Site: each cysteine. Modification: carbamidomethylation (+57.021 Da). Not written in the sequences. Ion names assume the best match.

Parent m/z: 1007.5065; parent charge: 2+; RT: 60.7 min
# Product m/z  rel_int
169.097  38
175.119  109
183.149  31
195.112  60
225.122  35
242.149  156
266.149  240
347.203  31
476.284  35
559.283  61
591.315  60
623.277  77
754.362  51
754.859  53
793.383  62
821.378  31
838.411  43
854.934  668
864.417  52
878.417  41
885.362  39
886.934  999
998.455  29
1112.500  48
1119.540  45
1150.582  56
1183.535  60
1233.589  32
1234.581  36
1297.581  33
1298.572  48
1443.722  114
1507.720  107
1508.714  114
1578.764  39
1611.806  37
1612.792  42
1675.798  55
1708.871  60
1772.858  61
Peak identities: 175.12 [y1], 347.20 [y3], 623.28 [y5], 998.46 [y8], 1112.50 [y9], 1183.54 [y10], 1297.58 [y11], 1507.72 [y13], 754.36 [y13++], 1578.76 [y14], 1675.80 [y15], 838.41 [y15++], 1772.86 [y16], 886.93 [y16++], 242.15 [b2], 559.28 [y5-CH4SO], 821.38 [y7-CH4SO], 1119.54 [y10-CH4SO], 1233.59 [y11-CH4SO], 1443.72 [y13-CH4SO], 1611.81 [y15-CH4SO], 1708.87 [y16-CH4SO], 854.93 [y16-CH4SO++], 878.42 [y16-NH3++], 225.12 [b2-NH3], 169.10 [PA internal], 195.11 [PP internal], 266.15 [PPA internal], 476.28 [PPAPI internal], 754.86 [y13++ M+1], 1508.71 [y13 M+1]
Assignment: IQPPAPINANIFDM(+15.99)EATR, 0.99
PTMs: oxidation on M14
Chemical formula: C88H140N24O28S
Monoisotopic mass: 2012.9990 Da
Precursor error: -0.3 ppm
Explained intensity: 89%
Backbone bonds with an ion: 11 of 17
Order not shown by the fragments: I1-Q2, P6-I7, I11-D13, M14-E15, A16-T17

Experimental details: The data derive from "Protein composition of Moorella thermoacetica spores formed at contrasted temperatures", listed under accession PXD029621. Species of origin: Moorella thermoacetica ATCC 39073. Sample details: strain: ATCC 39073; material: spores; treatment: sporulation at 55 °C; medium: meat liver agar; extract: total spore protein extract. The peptides come from proteins digested with trypsin. The peptide ions were fragmented by HCD; the mass spectrometer was Exactive Plus.